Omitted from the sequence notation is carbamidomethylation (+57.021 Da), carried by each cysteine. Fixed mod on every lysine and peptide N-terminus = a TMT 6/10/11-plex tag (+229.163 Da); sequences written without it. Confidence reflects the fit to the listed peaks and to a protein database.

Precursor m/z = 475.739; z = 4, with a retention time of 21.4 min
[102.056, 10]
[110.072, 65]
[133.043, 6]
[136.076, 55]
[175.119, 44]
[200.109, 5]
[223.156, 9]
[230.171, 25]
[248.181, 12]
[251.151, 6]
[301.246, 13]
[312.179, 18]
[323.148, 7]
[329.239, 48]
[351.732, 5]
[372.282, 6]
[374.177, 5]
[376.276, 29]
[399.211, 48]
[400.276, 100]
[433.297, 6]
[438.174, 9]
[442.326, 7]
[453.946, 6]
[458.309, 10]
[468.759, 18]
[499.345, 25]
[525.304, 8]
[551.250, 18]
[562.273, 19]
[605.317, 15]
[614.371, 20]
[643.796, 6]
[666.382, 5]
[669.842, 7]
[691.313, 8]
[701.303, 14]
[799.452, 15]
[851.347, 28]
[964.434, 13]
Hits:
1. VAVDGQHICEYSHR (prob. 0.99)
Molecular formula: C78[13C]4H127N24[15N]O25S; Theoretical neutral mass: 1898.9260 Da; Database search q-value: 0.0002; From protein: Galectin-5 (Lgals5, P47967); Species: Rattus norvegicus; Observed mass: 1898.927 Da
Fragment ions: 400.276: b2+, 110.072: immonium H, 136.076: immonium Y, 399.211: y3+, 329.239: b1+, 175.119: y1+, 851.347: y6+, 230.171: whole tag, 499.345: b3+, 614.371: b4+, 562.273: y4+, 468.759: b7++, 551.250: y8++, 312.179: y2+, 799.452: b6+, 605.317: b9++, 701.303: y11++, 301.246: a1+, 964.434: y7+, 102.056: immonium E, 223.156: int. HI-CO, 438.174: int. DGQH, 691.313: y5+, 525.304: b8++, 669.842: b10++, 323.148: int. GQH, 133.043: immonium C(cam), 251.151: int. HI, 372.282: a2+, 200.109: y3++

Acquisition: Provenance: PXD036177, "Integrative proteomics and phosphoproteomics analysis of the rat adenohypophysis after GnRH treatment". Sample organism: Rattus norvegicus. Experimental condition: material: adenohypophysis; multiplexed conditions: negative control and GnRH (gonadorelin) treated. The peptides come from proteins digested with trypsin. The fragmentation method was HCD, and the measurements were made on Q Exactive HF.